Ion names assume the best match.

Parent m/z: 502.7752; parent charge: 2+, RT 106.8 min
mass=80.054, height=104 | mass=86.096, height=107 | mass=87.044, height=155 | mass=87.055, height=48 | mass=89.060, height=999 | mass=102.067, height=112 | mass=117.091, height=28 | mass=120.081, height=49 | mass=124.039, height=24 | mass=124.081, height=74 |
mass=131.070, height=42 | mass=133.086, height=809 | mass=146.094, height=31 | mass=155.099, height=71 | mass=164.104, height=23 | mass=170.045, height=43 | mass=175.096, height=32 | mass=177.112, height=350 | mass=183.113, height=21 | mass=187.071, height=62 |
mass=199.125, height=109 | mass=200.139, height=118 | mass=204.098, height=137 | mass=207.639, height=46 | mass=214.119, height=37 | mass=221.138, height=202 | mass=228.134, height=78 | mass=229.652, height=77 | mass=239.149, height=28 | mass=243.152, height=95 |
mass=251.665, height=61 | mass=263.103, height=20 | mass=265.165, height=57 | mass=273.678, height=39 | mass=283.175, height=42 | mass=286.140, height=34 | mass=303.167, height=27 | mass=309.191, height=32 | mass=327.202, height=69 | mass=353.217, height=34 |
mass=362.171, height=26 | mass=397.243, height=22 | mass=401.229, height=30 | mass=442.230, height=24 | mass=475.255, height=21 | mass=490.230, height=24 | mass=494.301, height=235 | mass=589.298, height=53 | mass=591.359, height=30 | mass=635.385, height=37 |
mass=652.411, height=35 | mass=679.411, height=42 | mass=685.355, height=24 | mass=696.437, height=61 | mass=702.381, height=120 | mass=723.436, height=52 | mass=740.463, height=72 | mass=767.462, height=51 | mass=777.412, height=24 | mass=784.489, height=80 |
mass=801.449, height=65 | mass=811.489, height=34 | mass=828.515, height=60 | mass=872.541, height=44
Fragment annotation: y2+ (204.10); b6+ (702.38); a2+ (200.14); L/I immonium (86.10); b2+ (228.13); b3+ (327.20); b7+ (801.45); y2-NH3+ (187.07); b5+ (589.30); F immonium (120.08); a1+ (87.06); y3-NH3+ (286.14); b3-H2O+ (309.19); y3+ (303.17); b6-NH3+ (685.36); b4+ (442.23); y7+ (777.41)
Best hit: NLVDFIVNA, high, 99%
Elemental formula: C46H73N11O14 | Backbone bonds with an ion: 6 of 8 | Protein: PWWP domain-containing DNA repair factor 3B (PWWP3B, Q5H9M0) | Location: 555-563 | Neutral mass: 1003.536 Da | Stretches of unproven order: N1-L2, N8-A9

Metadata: The sample is from Homo sapiens. The sample: run type: fraction series; strain: SK-N-MC expressing HLA-A*02:01; material: cells; health: Ewing sarcoma; treatment: interferon gamma; dose: 100 IU/mL; time: 24 h; extract: HLA class I peptides (bb7.2 immunoprecipitation); fraction: 6. There was no protease digestion in this experiment. The peptide ions were fragmented by HCD; the mass spectrometer was Orbitrap Fusion.